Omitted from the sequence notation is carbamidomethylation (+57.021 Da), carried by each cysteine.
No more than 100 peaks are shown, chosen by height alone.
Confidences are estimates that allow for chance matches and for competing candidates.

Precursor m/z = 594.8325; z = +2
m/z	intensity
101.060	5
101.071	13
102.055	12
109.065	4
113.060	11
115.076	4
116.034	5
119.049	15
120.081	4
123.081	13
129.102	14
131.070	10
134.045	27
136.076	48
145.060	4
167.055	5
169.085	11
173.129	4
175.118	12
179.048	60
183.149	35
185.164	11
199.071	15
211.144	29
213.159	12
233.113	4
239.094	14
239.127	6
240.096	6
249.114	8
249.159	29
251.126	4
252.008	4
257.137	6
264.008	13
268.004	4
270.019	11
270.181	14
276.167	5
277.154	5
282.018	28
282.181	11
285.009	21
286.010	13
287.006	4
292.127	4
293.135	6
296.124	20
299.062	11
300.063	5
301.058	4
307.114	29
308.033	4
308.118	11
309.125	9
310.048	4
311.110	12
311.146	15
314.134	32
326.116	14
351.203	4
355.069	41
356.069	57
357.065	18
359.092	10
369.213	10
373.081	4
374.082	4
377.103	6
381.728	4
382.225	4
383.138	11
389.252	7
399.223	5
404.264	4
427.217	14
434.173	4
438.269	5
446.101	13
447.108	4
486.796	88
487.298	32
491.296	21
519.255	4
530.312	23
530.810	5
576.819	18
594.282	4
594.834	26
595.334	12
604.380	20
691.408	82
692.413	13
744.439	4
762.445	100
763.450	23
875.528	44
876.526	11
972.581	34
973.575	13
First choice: (ac)-SSPLASLSKTR - firm, 99%
Mods: acetylation on the N-terminus | Formula: C50H89N15O18 | Monoisotopic mass: 1187.6510 Da | Mass error: -0.5 ppm | Share of listed intensity explained: 44% | Bonds covered: 10 of 10 | Source protein: UBX domain-containing protein 11 (UBXN11, Q5T124) | Protein positions: 2-12 | Order not fixed by the main ion series: none
Marked peaks:
mz,ion
175.118,y1+
276.167,y2+
404.264,y3+
491.296,y4+
604.380,y5+
691.408,y6+
762.445,y7+
381.728,y7++
875.528,y8+
438.269,y8++
972.581,y9+
486.796,y9++
530.312,y10++
314.134,b3+
427.217,b4+
744.439,y7-H2O+
199.071,b2-H2O+
296.124,b3-H2O+
102.055,a1+
399.223,a4+
594.834,precursor++
282.181,int(PLA)
369.213,int(SPLA)
487.298,y9++ M+1
530.810,y10++ M+1
595.334,precursor++ M+1
692.413,y6+ M+1
763.450,y7+ M+1
876.526,y8+ M+1

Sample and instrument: Species of origin: Homo sapiens. The digesting enzyme was trypsin. Peptides were fragmented with HCD.